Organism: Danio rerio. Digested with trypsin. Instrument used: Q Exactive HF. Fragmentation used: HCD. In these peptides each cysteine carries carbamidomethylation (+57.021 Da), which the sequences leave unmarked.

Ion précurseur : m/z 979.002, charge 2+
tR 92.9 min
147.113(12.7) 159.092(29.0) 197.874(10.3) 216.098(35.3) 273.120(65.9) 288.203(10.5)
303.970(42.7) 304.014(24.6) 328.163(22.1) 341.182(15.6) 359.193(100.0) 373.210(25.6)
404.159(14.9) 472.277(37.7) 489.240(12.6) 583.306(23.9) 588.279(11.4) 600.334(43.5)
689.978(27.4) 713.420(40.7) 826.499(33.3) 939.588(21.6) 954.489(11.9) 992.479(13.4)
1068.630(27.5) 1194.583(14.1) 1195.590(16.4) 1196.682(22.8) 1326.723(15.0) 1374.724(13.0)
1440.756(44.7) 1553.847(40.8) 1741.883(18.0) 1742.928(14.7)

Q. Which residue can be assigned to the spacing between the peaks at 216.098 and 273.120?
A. The gap is 57.022, which matches glycine (G), residue mass 57.021.

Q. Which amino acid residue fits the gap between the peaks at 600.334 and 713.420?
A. Taking the difference yields 113.086, in agreement with leucine or isoleucine (L/I), residue mass 113.084.

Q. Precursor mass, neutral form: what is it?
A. The expression (m/z − 1.00728) × 2 evaluates to 1955.989 Da.

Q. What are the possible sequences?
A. SQGMLDEQELLIQLPDK (confidence 99%)

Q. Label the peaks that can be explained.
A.
| m/z | ion |
|---|---|
| 147.113 | y1 |
| 359.193 | y3 |
| 472.277 | y4 |
| 600.334 | y5 |
| 713.420 | y6 |
| 826.499 | y7 |
| 939.588 | y8 |
| 1068.630 | y9 |
| 1196.682 | y10 |
| 1440.756 | y12 |
| 1553.847 | y13 |
| 1741.883 | y15 |
| 216.098 | b2 |
| 273.120 | b3 |
| 404.159 | b4 |
| 341.182 | y3-18 |
| 583.306 | y5-17 |

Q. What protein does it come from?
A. Uncharacterized protein cngb1a isoform X1 (cngb1a, A0A8M3AS70), residues 1007 to 1023.

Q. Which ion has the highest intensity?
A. At m/z 359.193: y3, corresponding to the last 3 residues (PDK), charge 1+.

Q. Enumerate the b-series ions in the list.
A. b2, b3 and b4.